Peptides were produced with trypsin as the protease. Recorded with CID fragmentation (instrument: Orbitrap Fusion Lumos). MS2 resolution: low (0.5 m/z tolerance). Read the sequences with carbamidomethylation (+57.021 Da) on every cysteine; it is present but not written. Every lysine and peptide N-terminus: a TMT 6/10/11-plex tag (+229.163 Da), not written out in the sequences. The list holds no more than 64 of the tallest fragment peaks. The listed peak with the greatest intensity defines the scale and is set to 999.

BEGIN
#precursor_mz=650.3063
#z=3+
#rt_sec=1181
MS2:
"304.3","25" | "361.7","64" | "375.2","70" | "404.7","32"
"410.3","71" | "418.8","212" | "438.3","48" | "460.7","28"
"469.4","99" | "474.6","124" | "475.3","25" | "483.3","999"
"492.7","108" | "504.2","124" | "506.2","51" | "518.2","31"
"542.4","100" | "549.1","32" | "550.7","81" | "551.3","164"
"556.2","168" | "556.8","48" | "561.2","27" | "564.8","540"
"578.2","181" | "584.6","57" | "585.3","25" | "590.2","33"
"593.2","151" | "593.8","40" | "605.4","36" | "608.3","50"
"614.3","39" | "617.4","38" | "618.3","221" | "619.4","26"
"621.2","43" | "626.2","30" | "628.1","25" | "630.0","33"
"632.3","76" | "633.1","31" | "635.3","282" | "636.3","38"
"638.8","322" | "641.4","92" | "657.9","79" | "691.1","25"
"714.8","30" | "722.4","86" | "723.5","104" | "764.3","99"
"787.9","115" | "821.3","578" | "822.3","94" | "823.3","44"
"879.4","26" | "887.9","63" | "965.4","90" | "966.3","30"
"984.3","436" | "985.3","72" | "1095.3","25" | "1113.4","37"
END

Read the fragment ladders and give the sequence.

The neutral mass of the precursor (m/z 650.3063, 3+) is 1947.897 Da.

y ladder (C-terminus first), start = water + proton (19.018):
y ion 375.2: +356.2 = an unread stretch
y ion 504.2: +129.0 = E
y ion 635.3: +131.1 = M
y ion 764.3: +129.0 = E
y ion 821.3: +57.0 = G
y ion 984.3: +163.0 = Y
y ion 1113.4: +129.1 = E
Going from the last y ion to the whole peptide (MH+): 835.5 = an unread stretch

b series (read from the N-terminus; start 1.007, a proton):
b2 438.3: +437.3 = possibly A + H, after taking off the terminal +229.16 (order not shown)
b3 551.3: +113.0 = L/I
b4 608.3: +57.0 = G
b5 722.4: +114.1 = N
b7 965.4: +243.0 = possibly D + Q, or E + N, or G + W, or R + S (order not shown)

Across the two ladders, b 722.4 to the complement of y 1113.4: 114.1 = N

Result: (437.3 Da)LGNNEYGEME(356.2 Da), incomplete where a mass is shown. L = Leu or Ile.

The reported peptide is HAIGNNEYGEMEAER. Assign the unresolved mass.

437.3: (+229.16)-HA, 437.259 by calculation
356.2: AER, 356.181 by calculation
Calculated mass 1947.895 Da; observed 1947.897 Da.

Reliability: 99%
Annotation: 361.7 is b5^2 | 375.2 is y3 | 410.3 is a2 | 418.8 is b6^2 | 438.3 is b2 | 483.3 is b7^2 | 492.7 is y8^2 | 504.2 is y4 | 551.3 is b3 | 564.8 is b8^2 | 593.2 is b9^2 | 608.3 is b4 | 614.3 is y10^2 | 618.3 is y5-NH3 | 619.4 is y5-NH3 M+1 | 635.3 is y5 | 636.3 is y5 M+1 | 657.9 is b10^2 | 722.4 is b5 | 723.5 is b11^2 | 764.3 is y6 | 787.9 is b12^2 | 821.3 is y7 | 822.3 is y7 M+1 | 887.9 is b14^2 | 965.4 is b7 | 984.3 is y8 | 985.3 is y8 M+1 | 1113.4 is y9